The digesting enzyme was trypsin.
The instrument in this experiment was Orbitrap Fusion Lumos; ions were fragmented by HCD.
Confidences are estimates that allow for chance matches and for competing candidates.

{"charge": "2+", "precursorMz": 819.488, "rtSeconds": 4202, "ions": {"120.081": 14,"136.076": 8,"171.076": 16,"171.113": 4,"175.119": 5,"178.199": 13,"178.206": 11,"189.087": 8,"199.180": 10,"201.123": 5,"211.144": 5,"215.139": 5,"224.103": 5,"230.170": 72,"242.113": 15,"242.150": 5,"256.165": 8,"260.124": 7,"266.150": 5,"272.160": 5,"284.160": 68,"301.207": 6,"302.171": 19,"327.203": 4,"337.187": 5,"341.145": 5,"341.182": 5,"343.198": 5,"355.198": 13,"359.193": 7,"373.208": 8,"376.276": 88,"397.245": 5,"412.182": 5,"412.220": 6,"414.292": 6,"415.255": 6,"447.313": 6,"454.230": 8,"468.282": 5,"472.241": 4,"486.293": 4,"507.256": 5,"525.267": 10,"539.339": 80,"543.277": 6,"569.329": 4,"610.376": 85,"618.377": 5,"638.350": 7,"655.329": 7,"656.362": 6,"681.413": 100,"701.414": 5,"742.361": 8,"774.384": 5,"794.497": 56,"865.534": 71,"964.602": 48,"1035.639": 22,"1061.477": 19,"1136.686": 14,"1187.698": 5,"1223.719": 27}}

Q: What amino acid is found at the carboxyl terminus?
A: Lysine, K.

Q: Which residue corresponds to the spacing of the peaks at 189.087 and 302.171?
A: Here the gap is 113.084, a match for leucine or isoleucine (L/I) with its residue mass of 113.084.

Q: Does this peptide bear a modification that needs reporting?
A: Yes, the following: a TMT 6/10/11-plex tag on K14.

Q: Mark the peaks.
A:
136.076,immonium Y
171.076,b2-H2O
171.113,internal AV
189.087,b2
201.123,internal IS
215.139,internal TL
230.170,intact tag
242.113,internal STA-H2O
242.150,internal AVA
256.165,internal ALA
260.124,internal STA
272.160,internal TAV
284.160,b3-H2O
302.171,b3
327.203,internal ALAA
343.198,internal TAVA
359.193,internal STAV
373.208,internal ISTA
376.276,y1
397.245,b4-H2O
415.255,b4
539.339,y2
610.376,y3
656.362,b7-H2O
681.413,y4
794.497,y5
865.534,y6
964.602,y7
1035.639,y8
1136.686,y9
1223.719,y10

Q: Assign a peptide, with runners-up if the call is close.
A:
* STLISTAVALAAYK(+229.16) 99%

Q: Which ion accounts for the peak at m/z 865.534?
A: It is y6 at m/z 865.534: the last 6 residues (ALAAYK), charge 1+.

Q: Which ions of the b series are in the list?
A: b2, b3 and b4.

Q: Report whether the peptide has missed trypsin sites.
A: The peptide contains none.

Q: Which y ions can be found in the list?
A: y1, y2, y3, y4, y5, y6, y7, y8, y9 and y10.